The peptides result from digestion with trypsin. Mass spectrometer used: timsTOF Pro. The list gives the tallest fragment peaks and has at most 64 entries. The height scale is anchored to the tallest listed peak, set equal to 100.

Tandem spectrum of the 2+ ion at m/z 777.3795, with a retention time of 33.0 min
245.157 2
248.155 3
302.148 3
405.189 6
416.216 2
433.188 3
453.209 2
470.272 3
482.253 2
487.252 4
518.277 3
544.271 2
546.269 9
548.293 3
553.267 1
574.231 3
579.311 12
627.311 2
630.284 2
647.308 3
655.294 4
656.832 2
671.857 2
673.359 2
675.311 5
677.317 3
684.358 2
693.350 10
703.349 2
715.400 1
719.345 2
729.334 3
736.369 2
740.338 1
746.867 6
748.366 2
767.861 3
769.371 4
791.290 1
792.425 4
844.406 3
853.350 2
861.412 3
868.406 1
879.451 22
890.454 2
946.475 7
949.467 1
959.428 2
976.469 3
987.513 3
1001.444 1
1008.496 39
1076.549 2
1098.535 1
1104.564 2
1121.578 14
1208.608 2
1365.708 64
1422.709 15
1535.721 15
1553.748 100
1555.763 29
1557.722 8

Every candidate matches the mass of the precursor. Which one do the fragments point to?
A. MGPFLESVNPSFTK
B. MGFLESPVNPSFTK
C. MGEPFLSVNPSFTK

A fits best.

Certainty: near certain, 99%
Explained peaks:
248.155 y2
482.253 y4
579.311 y5
693.350 y6
792.425 y7
879.451 y8
1008.496 y9
1121.578 y10
1365.708 y12
1422.709 y13
433.188 b4
546.269 b5
675.311 b6
861.412 b8
1104.564 y10-NH3
703.349 y13-NH3++
518.277 a5
1553.748 p
302.148 internal-GPF
487.252 internal-PFLE